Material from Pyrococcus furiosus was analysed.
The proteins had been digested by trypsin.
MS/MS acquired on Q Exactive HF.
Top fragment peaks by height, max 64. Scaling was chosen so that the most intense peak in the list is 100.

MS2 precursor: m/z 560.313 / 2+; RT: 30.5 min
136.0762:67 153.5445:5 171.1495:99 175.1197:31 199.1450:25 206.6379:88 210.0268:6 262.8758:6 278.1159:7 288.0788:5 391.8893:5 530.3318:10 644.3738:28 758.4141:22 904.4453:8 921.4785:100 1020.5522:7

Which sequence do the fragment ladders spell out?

The precursor ion at m/z 560.313 carries charge 2+, so its neutral mass is 1118.611 Da.

y series, read from the C-terminus, beginning at water plus a proton (19.018):
y1 175.1197: +156.1019 = R
y? 530.3318: +355.2121 = a gap that this step does not resolve
y? 644.3738: +114.0420 = N
y? 758.4141: +114.0403 = N
y? 921.4785: +163.0644 = Y
y? 1020.5522: +99.0737 = V
The last y ion falls 99.07 short of MH+, which corresponds to V

From these steps alone: VVYNN[gap 355.2121]R.

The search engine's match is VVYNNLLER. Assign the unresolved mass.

Gap 355.2121 -> LLE (355.211)
Peptide mass: 1118.608 Da (calculated).

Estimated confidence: high
What each peak is: [(136.0762, "Y immonium"), (171.1495, "a2"), (175.1197, "y1"), (199.1450, "b2"), (278.1159, "int(YN)"), (530.3318, "y4"), (644.3738, "y5"), (758.4141, "y6"), (921.4785, "y7"), (1020.5522, "y8")]